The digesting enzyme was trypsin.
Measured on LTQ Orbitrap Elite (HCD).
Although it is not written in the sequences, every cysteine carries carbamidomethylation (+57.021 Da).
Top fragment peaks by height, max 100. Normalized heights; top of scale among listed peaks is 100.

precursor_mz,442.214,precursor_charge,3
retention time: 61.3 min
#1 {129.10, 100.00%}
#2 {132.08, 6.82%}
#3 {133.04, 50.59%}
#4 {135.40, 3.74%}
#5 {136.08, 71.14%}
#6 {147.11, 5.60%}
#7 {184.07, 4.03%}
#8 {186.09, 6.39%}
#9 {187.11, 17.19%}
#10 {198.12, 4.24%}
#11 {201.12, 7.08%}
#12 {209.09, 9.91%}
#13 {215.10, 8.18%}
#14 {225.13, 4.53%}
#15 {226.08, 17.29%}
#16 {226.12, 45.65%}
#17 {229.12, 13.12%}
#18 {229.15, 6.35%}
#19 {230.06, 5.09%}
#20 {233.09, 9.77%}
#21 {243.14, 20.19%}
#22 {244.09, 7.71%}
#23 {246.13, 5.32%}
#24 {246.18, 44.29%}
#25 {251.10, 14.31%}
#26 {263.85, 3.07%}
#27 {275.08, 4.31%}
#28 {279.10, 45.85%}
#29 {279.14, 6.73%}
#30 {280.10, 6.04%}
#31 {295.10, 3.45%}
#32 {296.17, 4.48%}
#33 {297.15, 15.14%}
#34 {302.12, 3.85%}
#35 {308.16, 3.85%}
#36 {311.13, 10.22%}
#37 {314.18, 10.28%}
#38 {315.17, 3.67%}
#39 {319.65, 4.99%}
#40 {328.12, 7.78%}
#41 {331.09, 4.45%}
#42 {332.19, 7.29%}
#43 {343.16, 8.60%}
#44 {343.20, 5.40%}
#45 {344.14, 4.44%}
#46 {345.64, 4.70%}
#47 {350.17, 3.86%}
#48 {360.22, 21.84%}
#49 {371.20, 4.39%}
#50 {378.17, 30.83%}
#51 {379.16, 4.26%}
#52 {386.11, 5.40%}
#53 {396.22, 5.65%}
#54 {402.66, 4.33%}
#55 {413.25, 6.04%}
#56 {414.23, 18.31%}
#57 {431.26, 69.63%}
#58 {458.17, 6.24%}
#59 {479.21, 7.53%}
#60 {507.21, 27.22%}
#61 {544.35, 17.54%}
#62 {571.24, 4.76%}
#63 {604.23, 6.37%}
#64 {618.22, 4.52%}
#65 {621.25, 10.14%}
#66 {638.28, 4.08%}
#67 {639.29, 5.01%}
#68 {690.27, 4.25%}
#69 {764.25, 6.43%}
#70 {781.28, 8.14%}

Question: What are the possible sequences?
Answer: YDVENCLANKV (almost certain)

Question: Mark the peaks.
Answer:
| m/z | ion |
|---|---|
| 136.08 | imm. Y |
| 431.26 | y4 |
| 133.04 | imm. C(cam) |
| 279.10 | b2 |
| 246.18 | y2 |
| 378.17 | b3 |
| 507.21 | b4 |
| 360.22 | y3 |
| 243.14 | internal-NK |
| 414.23 | y4-NH3 |
| 544.35 | y5 |
| 226.08 | internal-EN-H2O |
| 187.11 | internal-DV-CO |
| 251.10 | a2 |
| 229.12 | internal-VE |
| 314.18 | internal-ANK |
| 621.25 | b5 |
| 343.16 | internal-VEN |
| 215.10 | internal-DV |
| 781.28 | b6 |
| 244.09 | internal-EN |
| 479.21 | a4 |
| 201.12 | internal-VE-CO |
| 764.25 | b6-NH3 |
| 186.09 | internal-AN |
| 604.23 | b5-NH3 |
| 229.15 | y2-NH3 |
| 413.25 | y4-H2O |
| 344.14 | internal-DVE |
| 275.08 | internal-NC |
| 350.17 | a3 |

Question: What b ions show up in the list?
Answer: b2, b3, b4, b5 and b6.

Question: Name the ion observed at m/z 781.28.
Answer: Identity of m/z 781.28: b6 - the first 6 residues (YDVENC), charge 1+.